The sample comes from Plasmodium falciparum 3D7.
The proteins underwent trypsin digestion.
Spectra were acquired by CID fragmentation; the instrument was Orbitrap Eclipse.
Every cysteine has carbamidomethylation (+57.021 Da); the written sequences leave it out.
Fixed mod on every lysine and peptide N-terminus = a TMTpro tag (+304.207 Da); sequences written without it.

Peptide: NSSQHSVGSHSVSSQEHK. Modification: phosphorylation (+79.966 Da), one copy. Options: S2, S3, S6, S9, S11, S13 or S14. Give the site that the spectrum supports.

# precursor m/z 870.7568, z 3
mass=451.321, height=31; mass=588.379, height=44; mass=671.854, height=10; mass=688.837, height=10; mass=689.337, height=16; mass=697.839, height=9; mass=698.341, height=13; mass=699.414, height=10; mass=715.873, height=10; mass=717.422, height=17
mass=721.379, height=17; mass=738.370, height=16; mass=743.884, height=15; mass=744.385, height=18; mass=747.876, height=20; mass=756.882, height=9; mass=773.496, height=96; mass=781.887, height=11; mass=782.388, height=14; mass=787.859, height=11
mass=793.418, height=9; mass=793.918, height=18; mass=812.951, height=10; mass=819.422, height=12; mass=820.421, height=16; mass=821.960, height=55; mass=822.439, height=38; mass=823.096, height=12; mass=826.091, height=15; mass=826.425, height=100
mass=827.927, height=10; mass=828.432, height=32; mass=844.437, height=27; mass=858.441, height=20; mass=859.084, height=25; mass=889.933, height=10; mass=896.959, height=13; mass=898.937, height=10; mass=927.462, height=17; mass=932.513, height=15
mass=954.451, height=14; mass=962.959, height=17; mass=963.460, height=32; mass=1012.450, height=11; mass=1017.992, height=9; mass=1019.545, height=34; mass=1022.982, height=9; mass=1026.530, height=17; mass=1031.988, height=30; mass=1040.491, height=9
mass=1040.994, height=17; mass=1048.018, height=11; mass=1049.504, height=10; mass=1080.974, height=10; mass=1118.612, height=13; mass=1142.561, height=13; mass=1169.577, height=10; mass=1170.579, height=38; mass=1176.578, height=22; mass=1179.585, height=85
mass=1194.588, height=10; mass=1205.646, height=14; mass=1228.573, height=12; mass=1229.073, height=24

Localization to S6 is in line with b4+ at 721.379 and b5+ at 858.441; localization to S3 is not. The observation of y11++ at 743.884 and y12++ at 793.418 is consistent with S6 and inconsistent with S9. The assignment to S6 agrees with b4+ at 721.379 and b5+ at 858.441, while the assignment to S2 does not. The answer is S6, corresponding to NSSQHS[+79.9663]VGSHSVSSQEHK.

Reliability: 98%
Interpreted peaks: y1+ = 451.321 | y2+ = 588.379 | y3+ = 717.422 | y5+ = 932.513 | y6+ = 1019.545 | y7+ = 1118.612 | y8+ = 1205.646 | y9++ = 671.854 | y11++ = 743.884 | y12++ = 793.418 | b4+ = 721.379 | b5+ = 858.441 | y3-H2O+ = 699.414 | y13-H3PO4++ = 827.927 | b6-H3PO4+ = 927.462 | b7-H3PO4+ = 1026.530 | b9-H3PO4+ = 1170.579 | b11-H3PO4++ = 697.839 | b16-H3PO4++ = 962.959 | b11-H3PO4++ M+1 = 698.341 | y11++ M+1 = 744.385 | b16-H3PO4++ M+1 = 963.460